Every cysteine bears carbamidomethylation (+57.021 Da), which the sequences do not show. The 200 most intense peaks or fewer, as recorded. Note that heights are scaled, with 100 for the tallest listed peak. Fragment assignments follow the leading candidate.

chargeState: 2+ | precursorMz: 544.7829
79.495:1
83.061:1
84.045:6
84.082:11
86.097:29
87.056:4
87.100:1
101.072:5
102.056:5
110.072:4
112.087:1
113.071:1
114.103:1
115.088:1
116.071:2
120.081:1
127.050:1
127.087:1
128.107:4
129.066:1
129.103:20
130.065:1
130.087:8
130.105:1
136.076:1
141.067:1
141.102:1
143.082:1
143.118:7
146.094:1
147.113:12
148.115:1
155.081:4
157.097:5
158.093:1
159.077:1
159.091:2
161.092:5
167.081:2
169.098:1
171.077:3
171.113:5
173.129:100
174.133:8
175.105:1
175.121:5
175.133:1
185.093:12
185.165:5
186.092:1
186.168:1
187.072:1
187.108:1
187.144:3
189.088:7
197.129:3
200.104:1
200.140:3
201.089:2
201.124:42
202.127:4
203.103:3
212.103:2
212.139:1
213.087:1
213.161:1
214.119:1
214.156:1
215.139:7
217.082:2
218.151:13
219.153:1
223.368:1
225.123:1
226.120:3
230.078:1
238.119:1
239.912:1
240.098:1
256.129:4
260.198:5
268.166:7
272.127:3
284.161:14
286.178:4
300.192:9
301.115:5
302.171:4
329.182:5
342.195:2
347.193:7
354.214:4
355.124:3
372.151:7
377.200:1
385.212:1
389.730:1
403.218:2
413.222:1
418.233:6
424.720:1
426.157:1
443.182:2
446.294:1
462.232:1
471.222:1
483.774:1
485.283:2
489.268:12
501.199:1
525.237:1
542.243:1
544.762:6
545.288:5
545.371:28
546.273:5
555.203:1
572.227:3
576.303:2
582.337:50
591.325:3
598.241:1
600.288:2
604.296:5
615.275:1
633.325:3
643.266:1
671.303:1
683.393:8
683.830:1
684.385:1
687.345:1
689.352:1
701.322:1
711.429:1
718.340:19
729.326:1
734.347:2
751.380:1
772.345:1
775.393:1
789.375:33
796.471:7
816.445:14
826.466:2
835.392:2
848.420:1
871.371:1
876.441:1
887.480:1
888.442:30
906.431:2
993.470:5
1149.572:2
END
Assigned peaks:
y1 175.12
y6 789.38
y7 888.44
b2 201.12
b3 300.19
y1-17 158.09
y6-17 772.35
a2 173.13
imm(E-18) 84.05
imm(L/I) 86.10
imm(Q) 101.07
imm(E) 102.06
imm(R-17) 112.09
imm(L/I)+i 87.10
a2+i 174.13
b2+i 202.13
Match: TVVEELDQR
How sure: 60%
Measured neutral mass: 1087.551 Da

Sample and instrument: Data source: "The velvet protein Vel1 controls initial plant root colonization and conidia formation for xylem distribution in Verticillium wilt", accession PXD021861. The sample originates from Verticillium dahliae JR2. Sample conditions: strain: JR2; material: mycelium; medium: potato dextrose medium; time: 72 h growth; extract: GFP-Trap affinity pull-down. Proteolytic enzyme: trypsin. Acquisition instrument: Q Exactive HF. Charge deconvolution was applied to those fragments whose charge was readable.